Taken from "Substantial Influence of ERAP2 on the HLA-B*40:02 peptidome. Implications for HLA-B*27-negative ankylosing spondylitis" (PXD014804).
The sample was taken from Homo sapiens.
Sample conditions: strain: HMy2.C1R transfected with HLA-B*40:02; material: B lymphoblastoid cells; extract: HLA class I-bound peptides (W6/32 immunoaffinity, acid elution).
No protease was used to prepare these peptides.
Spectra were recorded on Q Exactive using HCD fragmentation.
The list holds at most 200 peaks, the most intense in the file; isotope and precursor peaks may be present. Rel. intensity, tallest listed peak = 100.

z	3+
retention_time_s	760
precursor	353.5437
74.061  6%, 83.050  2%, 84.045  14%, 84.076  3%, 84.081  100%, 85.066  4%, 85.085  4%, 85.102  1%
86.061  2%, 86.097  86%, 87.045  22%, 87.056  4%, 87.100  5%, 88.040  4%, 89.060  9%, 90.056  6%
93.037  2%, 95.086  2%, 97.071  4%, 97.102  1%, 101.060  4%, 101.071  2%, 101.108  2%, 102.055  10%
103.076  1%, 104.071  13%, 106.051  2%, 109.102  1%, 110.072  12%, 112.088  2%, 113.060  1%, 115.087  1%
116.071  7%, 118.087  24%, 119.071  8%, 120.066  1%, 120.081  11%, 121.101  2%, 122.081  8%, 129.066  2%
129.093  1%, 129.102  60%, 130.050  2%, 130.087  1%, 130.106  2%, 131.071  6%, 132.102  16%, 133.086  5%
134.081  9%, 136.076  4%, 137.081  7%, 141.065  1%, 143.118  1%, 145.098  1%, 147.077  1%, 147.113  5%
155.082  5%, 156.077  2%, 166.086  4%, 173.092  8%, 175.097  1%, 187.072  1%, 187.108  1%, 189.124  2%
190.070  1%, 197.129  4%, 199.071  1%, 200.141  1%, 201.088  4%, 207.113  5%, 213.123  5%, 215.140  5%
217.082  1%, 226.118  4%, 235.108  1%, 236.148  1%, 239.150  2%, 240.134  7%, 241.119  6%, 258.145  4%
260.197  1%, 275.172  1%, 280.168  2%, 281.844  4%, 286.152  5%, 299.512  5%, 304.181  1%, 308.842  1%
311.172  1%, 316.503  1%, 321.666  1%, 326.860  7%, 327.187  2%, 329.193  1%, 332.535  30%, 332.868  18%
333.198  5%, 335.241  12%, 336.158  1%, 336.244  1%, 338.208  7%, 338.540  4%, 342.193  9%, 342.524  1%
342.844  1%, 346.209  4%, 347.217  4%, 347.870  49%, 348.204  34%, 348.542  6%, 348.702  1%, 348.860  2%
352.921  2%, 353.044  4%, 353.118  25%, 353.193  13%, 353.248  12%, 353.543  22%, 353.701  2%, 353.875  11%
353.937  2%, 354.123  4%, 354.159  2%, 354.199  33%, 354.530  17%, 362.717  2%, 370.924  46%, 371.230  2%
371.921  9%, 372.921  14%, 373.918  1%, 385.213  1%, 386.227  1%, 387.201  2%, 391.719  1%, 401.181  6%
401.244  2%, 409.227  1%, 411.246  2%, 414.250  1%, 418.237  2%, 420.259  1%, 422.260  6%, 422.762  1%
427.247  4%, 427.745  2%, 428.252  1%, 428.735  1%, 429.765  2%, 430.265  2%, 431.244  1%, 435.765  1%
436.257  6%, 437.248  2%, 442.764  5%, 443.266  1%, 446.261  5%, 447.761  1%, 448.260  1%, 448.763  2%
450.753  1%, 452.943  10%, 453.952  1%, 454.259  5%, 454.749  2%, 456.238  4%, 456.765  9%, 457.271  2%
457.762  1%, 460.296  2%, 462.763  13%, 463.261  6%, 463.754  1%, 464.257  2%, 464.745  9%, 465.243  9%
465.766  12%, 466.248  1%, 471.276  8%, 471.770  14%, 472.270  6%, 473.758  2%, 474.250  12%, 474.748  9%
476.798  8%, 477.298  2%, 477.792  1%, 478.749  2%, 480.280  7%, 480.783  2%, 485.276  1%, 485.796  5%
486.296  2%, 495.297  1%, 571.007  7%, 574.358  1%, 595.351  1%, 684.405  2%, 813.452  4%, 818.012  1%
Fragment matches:
118.087  y1
189.124  y2
446.261  y4
574.358  y5
401.244  y7++
465.766  y8++
258.145  b2
371.230  b3
485.276  b4
471.276  b8++
428.252  y4-H2O
456.765  y8-H2O++
240.134  b2-H2O
241.119  b2-NH3
595.351  b5-H2O
427.247  b7-NH3++
462.763  b8-NH3++
101.108  a1
347.870  precursor-NH3+++
353.543  precursor+++
84.045  Imm-E-H2O
84.081  Imm-K-NH3
86.097  Imm-L/I
87.056  Imm-N
102.055  Imm-E
85.085  Imm-K-NH3 13C
87.100  Imm-L/I 13C
348.204  precursor-NH3+++ 13C
348.542  precursor-NH3+++ 13C2
353.875  precursor+++ 13C
427.745  b7-NH3++ 13C
457.271  y8-H2O++ 13C
463.261  b8-NH3++ 13C
Suggested sequence: KELNKKEAV (99%)
Modified residues: none
Calculated monoisotopic mass: 1057.6132 Da
Precursor error: -3.7 ppm
Share of listed intensity explained: 35%
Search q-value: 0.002
Source protein: Eukaryotic translation initiation factor 4 gamma 1 (EIF4G1, Q04637)
Position in protein: 519-527
Order not fixed by the main ion series: K6-E7